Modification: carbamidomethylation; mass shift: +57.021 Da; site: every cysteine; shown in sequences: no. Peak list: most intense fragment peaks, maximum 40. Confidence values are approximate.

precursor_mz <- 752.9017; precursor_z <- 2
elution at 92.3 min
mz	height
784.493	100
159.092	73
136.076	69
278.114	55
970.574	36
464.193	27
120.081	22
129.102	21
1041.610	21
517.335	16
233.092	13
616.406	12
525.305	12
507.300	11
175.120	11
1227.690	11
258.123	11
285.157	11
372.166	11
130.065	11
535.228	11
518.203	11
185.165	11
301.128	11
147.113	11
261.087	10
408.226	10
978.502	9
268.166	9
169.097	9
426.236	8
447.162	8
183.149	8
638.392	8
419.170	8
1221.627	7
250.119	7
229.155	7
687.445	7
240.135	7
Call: YNWAWPAVGTVLK (99%)
Precursor error: +0.9 ppm | Share of listed intensity explained: 79% | Bonds covered: 8 of 12 | Neutral mass: 1503.789 Da | Order not fixed by the main ion series: Y1-N2, G9-L12
What each peak is: {"y(1)": 147.113, "y(5)": 517.335, "y(6)": 616.406, "y(7)": 687.445, "y(8)": 784.493, "y(9)": 970.574, "y(10)": 1041.610, "y(11)": 1227.690, "b(2)": 278.114, "b(3)": 464.193, "b(4)": 535.228, "y(1)-H2O": 129.102, "b(2)-NH3": 261.087, "b(3)-NH3": 447.162, "b(4)-NH3": 518.203, "a(2)": 250.119, "internal PA": 169.097, "internal WA": 258.123, "internal PAV": 268.166, "internal NW": 301.128, "internal NWA": 372.166, "internal PAVGT": 426.236, "internal PAVGTV": 525.305, "imm Y": 136.076, "imm W": 159.092}

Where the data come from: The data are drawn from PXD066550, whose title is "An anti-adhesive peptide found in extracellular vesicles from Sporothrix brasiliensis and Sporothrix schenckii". This sample is of Sporothrix sp. origin. Extracellular vesicles were isolated from two sporotrichosis agents, Sporothrix brasiliensis and Sporothrix schenckii, grown on solid medium, and their protein cargo was characterised by label-free proteomics to find shared and species-specific components. Three biological replicates per species were run, mostly in technical duplicate. The peptides come from proteins digested with trypsin. Note that the data were acquired on Orbitrap Exploris 480 with HCD fragmentation.